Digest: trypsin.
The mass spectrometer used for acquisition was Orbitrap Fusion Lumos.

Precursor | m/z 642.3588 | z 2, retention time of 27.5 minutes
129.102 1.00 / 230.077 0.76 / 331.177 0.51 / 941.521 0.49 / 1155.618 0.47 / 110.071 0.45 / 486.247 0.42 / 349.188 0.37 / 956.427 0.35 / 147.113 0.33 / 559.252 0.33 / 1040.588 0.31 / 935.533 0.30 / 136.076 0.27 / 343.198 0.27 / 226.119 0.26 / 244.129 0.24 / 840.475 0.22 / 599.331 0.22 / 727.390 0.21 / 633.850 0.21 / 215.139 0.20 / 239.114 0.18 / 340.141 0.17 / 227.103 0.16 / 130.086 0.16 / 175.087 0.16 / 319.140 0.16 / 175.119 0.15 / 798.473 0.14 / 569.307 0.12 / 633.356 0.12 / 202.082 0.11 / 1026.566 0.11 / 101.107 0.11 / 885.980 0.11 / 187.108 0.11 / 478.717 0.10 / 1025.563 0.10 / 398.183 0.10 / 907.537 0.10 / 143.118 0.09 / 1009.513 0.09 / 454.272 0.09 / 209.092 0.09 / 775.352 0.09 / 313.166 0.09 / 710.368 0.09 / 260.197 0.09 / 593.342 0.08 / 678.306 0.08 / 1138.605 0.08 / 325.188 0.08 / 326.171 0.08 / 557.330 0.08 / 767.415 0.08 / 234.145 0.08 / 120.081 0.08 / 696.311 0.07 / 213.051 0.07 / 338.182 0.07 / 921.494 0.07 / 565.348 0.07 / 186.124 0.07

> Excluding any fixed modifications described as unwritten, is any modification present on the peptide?
Yes. Mods: oxidation on W9.

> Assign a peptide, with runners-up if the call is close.
KDVTLQLHW[Oxidation]K
Assignment confidence: 90%

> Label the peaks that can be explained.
{"147.113": "y1", "349.188": "y2", "486.247": "y3", "599.331": "y4", "727.390": "y5", "840.475": "y6", "941.521": "y7", "1040.588": "y8", "1155.618": "y9", "244.129": "b2", "343.198": "b3", "557.330": "b5", "798.473": "b7", "935.533": "b8", "569.307": "b9++", "129.102": "y1-H2O", "130.086": "y1-NH3", "331.177": "y2-H2O", "710.368": "y5-NH3", "226.119": "b2-H2O", "227.103": "b2-NH3", "325.188": "b3-H2O", "326.171": "b3-NH3", "101.107": "a1", "907.537": "a8", "633.356": "precursor-H2O++", "633.850": "precursor-NH3++", "215.139": "internal TL", "340.141": "internal HW[Oxidation]", "110.071": "immonium H"}

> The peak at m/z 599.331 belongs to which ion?
The peak at m/z 599.331 belongs to y4, i.e. the last 4 residues (LHWK), charge 1+.

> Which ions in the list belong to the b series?
b2, b3, b5, b7, b8 and b9.

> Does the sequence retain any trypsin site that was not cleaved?
1 found, after K1.